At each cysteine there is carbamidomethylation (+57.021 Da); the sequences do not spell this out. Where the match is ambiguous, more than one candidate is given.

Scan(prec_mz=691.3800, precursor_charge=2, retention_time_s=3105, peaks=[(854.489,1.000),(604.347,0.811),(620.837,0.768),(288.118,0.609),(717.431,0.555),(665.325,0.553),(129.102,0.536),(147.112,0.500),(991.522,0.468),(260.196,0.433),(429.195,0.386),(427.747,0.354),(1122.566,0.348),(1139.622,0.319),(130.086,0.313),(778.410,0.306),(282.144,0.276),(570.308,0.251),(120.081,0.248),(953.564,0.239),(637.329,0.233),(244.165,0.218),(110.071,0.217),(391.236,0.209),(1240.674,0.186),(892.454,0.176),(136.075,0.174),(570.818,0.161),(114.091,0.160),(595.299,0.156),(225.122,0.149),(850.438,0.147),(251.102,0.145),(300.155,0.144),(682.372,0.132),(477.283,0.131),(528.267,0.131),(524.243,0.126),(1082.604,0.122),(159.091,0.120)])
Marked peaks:
110.071 imm. H
114.091 a_1
129.102 y_1-H2O
130.086 y_1-NH3
147.112 y_1
225.122 b_2-H2O
260.196 y_2
282.144 b_3-H2O
288.118 int. TGE
300.155 b_3
391.236 y_3
427.747 y_8²⁺
429.195 b_4
477.283 y_9²⁺
528.267 b_5
570.308 y_11²⁺
604.347 y_6
620.837 y_12²⁺
637.329 a_6
665.325 b_6
682.372 parent-H2O²⁺
717.431 y_7
778.410 b_7
854.489 y_8
892.454 b_9
953.564 y_9
991.522 b_10
1082.604 y_10
1122.566 b_11
1139.622 y_11
1240.674 y_12
Shortlist:
  [+42.0106]-VTGEVHIGGVMLK 99%
Modifications: acetylation on the N-terminus; Precursor error: +1.4 ppm; Share of listed intensity explained: 88%; Bond coverage: 11 of 12; Source protein: Fermitin family homolog 2 (FERMT2, Q96AC1); Protein positions: 35-47; Neutral mass: 1380.745 Da; Residues whose order the peaks leave open: none

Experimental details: Sample organism: Homo sapiens. enzyme=trypsin. Dissociation method: HCD.